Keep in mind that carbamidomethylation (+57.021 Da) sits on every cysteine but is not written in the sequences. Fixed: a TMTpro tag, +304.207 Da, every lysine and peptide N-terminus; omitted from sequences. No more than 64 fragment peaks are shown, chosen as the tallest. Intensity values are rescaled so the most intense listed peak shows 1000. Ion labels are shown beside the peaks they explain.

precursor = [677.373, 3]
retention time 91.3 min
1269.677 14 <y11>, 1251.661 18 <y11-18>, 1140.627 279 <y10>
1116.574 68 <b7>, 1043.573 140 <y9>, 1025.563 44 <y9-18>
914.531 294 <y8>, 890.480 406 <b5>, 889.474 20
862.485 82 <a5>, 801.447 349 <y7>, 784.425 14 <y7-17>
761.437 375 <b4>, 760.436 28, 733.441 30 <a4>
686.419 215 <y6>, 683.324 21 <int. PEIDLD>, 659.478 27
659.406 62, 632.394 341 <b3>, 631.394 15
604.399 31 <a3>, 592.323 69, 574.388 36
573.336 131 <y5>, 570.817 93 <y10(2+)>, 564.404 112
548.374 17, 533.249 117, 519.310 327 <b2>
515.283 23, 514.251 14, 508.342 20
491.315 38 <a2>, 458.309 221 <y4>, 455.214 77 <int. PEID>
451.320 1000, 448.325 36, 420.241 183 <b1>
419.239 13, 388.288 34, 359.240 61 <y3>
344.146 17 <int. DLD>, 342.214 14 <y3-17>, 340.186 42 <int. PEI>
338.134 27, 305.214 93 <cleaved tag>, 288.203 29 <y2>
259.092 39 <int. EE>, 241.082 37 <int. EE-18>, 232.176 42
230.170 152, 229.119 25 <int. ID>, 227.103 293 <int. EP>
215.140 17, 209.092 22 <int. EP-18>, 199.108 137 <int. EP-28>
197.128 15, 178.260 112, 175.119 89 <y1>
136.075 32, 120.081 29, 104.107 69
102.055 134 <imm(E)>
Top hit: DVLEEPEIDLDVALR [99%]
Mods: only the fixed ones; Formula: C83[13C]7H149N19[15N]2O31; Theoretical neutral mass: 2029.0904 Da; Bonds covered: 14 of 14; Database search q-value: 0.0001; From protein: Titin (Ttn, A2ASS6); Protein's organism: Mus musculus; Measured neutral mass: 2029.097 Da; Residues whose order the peaks leave open: none

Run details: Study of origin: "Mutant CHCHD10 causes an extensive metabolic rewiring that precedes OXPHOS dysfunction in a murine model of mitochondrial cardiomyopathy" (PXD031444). Species: Mus musculus. Experimental condition: material: heart. The digesting enzyme was trypsin. The peptide ions were fragmented by HCD; the mass spectrometer was Orbitrap Fusion Lumos.